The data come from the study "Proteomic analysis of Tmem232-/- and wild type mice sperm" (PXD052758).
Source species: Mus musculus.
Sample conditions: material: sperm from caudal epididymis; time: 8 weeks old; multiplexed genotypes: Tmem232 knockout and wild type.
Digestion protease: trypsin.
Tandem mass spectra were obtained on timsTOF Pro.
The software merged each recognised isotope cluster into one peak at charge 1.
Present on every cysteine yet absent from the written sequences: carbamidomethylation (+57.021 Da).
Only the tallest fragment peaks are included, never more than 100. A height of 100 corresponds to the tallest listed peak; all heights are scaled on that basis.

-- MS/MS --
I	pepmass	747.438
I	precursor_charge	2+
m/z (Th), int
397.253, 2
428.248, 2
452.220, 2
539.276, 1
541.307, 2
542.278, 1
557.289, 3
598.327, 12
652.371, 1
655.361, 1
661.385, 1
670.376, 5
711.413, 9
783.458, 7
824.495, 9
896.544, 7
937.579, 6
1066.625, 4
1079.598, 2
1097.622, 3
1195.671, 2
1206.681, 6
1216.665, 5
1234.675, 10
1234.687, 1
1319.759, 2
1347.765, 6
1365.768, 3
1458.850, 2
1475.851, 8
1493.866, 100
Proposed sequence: KGLEELLIGGSHLK [99%]
Mods: none
Elemental formula: C67H116N18O20
Backbone bonds with an ion: 11 of 13
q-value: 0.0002
From protein: Collagen alpha-1(VI) chain (Col6a1, Q04857)
Position in protein: 134-147
Precursor neutral mass: 1492.861 Da
Order taken from the database: G2-L3, G10-S11
Peak labels:
397.253 → y3 +HLK
541.307 → y5 +GS
598.327 → y6 +G
711.413 → y7 +I
824.495 → y8 +L
937.579 → y9 +L
1066.625 → y10 +E
1195.671 → y11 +E
1365.768 → y13 +GL
428.248 → b4
557.289 → b5 +E
670.376 → b6 +L
783.458 → b7 +L
896.544 → b8 +I
1097.622 → b11 +GGS
1234.675 → b12 +H
1347.765 → b13 +L
539.276 → b5-18
652.371 → b6-18
1079.598 → b11-18
1216.665 → b12-18
1206.681 → a12
1319.759 → a13
1493.866 → p